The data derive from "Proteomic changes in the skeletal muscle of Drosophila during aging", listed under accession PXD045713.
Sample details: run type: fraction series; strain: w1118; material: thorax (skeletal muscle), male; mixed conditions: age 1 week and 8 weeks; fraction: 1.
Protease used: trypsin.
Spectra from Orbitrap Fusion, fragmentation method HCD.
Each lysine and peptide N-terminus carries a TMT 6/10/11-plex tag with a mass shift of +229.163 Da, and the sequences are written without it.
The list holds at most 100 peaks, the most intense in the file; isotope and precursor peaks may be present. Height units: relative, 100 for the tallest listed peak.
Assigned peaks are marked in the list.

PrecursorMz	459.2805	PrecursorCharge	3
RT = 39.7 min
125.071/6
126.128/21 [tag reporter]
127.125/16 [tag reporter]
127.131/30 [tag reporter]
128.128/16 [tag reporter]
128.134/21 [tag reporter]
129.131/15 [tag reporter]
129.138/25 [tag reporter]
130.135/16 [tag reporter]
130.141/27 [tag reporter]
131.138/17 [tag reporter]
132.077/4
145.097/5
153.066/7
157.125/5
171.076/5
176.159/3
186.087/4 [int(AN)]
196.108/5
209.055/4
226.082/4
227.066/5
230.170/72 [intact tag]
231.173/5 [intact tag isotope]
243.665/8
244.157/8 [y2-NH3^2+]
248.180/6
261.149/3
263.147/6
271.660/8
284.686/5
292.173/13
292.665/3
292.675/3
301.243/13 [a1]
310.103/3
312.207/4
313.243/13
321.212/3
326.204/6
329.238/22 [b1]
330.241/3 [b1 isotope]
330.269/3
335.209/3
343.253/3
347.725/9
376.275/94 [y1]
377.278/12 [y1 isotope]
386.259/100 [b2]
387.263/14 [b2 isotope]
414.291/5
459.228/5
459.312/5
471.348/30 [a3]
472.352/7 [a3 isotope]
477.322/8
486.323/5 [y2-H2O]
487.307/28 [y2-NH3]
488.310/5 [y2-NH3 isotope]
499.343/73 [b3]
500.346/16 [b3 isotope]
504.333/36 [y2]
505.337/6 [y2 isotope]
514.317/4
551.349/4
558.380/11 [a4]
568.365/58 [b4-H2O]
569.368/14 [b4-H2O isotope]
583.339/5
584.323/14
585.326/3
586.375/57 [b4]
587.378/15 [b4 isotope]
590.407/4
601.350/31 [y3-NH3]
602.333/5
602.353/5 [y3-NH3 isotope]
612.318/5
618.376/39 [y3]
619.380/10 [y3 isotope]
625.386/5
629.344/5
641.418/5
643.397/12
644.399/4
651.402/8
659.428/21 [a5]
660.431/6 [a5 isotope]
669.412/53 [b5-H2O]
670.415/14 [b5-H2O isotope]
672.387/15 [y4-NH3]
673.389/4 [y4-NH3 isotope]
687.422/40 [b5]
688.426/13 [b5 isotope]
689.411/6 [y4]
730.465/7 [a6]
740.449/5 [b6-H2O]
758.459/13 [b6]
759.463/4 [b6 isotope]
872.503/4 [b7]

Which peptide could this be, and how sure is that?
  VGLSTANQK | 0.99

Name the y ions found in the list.
y1, y2, y3 and y4.

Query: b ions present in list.
b1, b2, b3, b4, b5, b6 and b7.

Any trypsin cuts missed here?
Count: 0.

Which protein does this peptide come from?
FI07842p (CG31937-RA, B5RJP0), residues 263 to 271; it is shared, with other genes numbering 2.